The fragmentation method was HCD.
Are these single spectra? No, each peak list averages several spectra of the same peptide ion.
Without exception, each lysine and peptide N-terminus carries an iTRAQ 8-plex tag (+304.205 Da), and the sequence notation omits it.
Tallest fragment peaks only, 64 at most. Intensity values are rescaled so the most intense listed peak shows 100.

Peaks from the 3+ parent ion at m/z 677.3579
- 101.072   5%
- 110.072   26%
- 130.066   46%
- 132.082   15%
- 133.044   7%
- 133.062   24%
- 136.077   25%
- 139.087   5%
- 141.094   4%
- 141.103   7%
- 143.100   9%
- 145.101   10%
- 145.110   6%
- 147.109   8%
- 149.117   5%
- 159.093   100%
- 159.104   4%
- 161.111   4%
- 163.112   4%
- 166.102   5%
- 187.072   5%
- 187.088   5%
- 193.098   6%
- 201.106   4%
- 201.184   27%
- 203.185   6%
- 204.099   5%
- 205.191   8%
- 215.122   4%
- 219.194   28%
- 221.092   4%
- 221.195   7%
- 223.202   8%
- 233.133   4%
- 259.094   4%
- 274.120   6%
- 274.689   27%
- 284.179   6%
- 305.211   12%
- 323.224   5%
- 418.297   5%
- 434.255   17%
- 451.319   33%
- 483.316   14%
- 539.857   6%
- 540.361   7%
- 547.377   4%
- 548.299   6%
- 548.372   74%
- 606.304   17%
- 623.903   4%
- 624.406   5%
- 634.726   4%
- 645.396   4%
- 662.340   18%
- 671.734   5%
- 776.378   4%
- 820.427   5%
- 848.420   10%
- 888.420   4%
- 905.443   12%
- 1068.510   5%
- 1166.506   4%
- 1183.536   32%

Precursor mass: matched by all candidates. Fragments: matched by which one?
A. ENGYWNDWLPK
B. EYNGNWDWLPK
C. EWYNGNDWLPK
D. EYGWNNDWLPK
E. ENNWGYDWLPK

E, that is, ENNWGYDWLPK. Matched b and y ion counts: 7 for A, 6 for B, 6 for C, 6 for D and 10 for E.

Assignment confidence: 99%
Assigned peaks: 136.077 [immonium Y], 159.093 [immonium W], 193.098 [int GY-CO], 221.092 [int GY], 274.689 [y2(2+)], 305.211 [intact tag], 434.255 [b1], 451.319 [y1], 548.299 [b2], 548.372 [y2], 662.340 [b3], 820.427 [a4], 848.420 [b4], 888.420 [b5-NH3], 905.443 [b5], 1068.510 [b6], 1166.506 [b7-NH3], 1183.536 [b7]